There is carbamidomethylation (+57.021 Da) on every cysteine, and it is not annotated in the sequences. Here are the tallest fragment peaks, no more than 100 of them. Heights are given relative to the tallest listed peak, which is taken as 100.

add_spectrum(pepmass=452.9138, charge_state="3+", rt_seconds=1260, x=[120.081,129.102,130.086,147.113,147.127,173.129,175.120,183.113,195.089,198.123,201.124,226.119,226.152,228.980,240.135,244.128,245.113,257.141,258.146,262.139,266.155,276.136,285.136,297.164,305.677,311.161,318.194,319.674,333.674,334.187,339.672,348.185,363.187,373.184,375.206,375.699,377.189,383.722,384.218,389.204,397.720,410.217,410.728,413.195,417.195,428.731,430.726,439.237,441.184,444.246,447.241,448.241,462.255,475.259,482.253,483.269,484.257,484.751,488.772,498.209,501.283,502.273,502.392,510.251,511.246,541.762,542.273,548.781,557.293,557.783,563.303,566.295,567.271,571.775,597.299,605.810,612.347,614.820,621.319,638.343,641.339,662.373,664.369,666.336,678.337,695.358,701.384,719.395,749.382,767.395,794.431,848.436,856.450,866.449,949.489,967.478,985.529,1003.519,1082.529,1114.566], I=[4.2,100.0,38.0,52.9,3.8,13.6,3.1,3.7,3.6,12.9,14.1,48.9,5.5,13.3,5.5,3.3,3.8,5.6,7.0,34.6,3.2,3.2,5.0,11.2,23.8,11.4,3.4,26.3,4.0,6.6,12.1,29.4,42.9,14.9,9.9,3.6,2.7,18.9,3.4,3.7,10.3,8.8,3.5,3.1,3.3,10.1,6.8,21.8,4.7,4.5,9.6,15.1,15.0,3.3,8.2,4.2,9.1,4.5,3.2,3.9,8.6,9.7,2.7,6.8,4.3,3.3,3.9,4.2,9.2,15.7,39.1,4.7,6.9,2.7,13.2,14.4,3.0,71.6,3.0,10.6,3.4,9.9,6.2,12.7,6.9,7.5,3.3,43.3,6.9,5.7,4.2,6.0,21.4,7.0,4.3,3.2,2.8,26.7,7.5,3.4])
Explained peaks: {"imm(F)": 120.081, "y_1-H2O": 129.102, "y_1-NH3": 130.086, "y_1": 147.113, "int. VT-CO": 173.129, "int. VT-H2O": 183.113, "int. HG": 195.089, "int. PQ-CO": 198.123, "int. VT": 201.124, "int. PQ": 226.119, "b_2": 226.152, "int. GVT-H2O": 240.135, "y_2-H2O": 244.128, "y_2-NH3": 245.113, "int. FH-CO": 257.141, "int. GVT": 258.146, "y_2": 262.139, "int. QF": 276.136, "int. FH": 285.136, "b_5-NH3(2+)": 311.161, "b_5(2+)": 319.674, "b_6-NH3(2+)": 339.672, "b_6(2+)": 348.185, "y_3": 363.187, "int. PQF": 373.184, "b_7-NH3(2+)": 389.204, "b_7(2+)": 397.720, "y_11(3+)": 410.217, "int. QFH": 413.195, "int. TVTD": 417.195, "y_8(2+)": 428.731, "b_8-H2O(2+)": 439.237, "y_4-H2O": 444.246, "parent-NH3(3+)": 447.241, "b_8(2+)": 448.241, "y_4": 462.255, "b_4-H2O": 483.269, "b_4-NH3": 484.257, "b_9-H2O(2+)": 488.772, "b_4": 501.283, "y_10-H2O(2+)": 557.293, "y_10-NH3(2+)": 557.783, "y_5": 563.303, "y_10(2+)": 566.295, "int. PQFHG": 567.271, "b_11-NH3(2+)": 597.299, "b_11(2+)": 605.810, "y_11(2+)": 614.820, "b_5-NH3": 621.319, "b_5": 638.343, "y_6": 662.373, "int. PQFHGV": 666.336, "b_6-NH3": 678.337, "b_6": 695.358, "y_7-H2O": 701.384, "y_7": 719.395, "b_7": 794.431, "y_8": 856.450, "y_9": 1003.519, "y_10-NH3": 1114.566}
Candidates:
1. KPQFHGVTVTDK [99%]
Mods: none | Precursor error: -0.1 ppm | Matched intensity: 80% | Bond coverage: 11 of 11 | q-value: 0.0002 | Measured neutral mass: 1355.720 Da

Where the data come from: Experimental condition: organism: Metallosphaera javensis and Candidatus Micrarchaeota ARM-1; material: whole cells; treatment: co-culture with symbiont ARM-1. The proteins had been digested by trypsin. How were the spectra acquired? On Orbitrap Exploris 480, using HCD.